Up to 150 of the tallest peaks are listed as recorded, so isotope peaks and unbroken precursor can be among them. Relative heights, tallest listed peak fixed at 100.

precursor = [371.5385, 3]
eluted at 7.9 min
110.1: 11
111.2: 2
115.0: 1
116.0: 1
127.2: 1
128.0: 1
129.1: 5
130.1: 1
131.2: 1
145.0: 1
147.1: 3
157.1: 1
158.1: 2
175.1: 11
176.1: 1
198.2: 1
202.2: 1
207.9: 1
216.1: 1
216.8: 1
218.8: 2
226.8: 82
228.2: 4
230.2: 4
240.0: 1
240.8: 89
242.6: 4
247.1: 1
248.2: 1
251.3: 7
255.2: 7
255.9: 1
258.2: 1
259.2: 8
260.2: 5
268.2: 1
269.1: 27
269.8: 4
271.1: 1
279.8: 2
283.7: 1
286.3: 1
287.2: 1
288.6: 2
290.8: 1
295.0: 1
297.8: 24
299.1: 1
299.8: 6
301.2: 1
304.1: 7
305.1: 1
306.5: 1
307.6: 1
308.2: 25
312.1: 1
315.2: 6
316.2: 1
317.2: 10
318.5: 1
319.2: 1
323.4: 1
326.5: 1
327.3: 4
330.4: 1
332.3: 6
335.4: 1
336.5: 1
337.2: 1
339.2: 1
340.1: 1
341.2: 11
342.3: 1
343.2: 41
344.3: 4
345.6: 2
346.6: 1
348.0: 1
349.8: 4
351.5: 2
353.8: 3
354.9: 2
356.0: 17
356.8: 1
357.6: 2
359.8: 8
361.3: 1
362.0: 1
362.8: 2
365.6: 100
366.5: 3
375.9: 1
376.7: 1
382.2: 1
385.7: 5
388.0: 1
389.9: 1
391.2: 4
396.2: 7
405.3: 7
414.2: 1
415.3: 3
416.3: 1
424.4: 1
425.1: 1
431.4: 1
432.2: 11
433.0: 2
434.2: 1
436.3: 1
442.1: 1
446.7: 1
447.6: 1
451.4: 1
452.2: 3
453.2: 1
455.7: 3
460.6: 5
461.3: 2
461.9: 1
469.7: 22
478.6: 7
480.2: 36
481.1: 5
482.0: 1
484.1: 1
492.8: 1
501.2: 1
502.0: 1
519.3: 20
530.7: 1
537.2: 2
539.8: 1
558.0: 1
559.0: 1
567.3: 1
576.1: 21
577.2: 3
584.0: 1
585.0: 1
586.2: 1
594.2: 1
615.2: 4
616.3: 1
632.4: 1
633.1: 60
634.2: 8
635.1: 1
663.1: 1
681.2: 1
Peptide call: (tmt)-LHGGSQER
Confidence: 99%
Formula: C43[13C]4H78N15[15N]O15
Theoretical neutral mass: 1111.5937 Da
Precursor error: -0.0 ppm
Explained intensity: 65%
Cleavages seen: 7 of 7
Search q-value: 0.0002
Protein: Protein arginine methyltransferase NDUFAF7, mitochondrial (Ndufaf7, Q9CWG8)
Protein positions: 408-415
Taxon: Mus musculus
Observed mass: 1111.594 Da
Annotation: {"175.1": "y1 +R", "304.1": "y2 +E", "432.2": "y3 +Q", "576.1": "y5 +GS", "633.1": "y6 +G", "317.2": "y6(2+)", "385.7": "y7(2+) +H", "343.2": "b1 +(tmt)-L", "480.2": "b2 +H", "240.8": "b2(2+)", "269.1": "b3(2+) +G", "297.8": "b4(2+) +G", "341.2": "b5(2+) +S", "405.3": "b6(2+) +Q", "469.7": "b7(2+) +E", "308.2": "y6-18(2+)", "315.2": "a1", "452.2": "a2", "519.3": "y4 or b3-18", "365.6": "p-18(3+)", "110.1": "H immonium", "433.0": "y3 13C", "481.1": "b2 13C", "577.2": "y5 13C", "634.2": "y6 13C"}

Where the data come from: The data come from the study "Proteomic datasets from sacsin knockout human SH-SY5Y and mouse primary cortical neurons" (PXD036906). Sampled organism(s): Mus musculus. Peptides were generated by digestion with trypsin. The fragments were produced by CID. The fragment scans are low resolution (about ±0.5 m/z).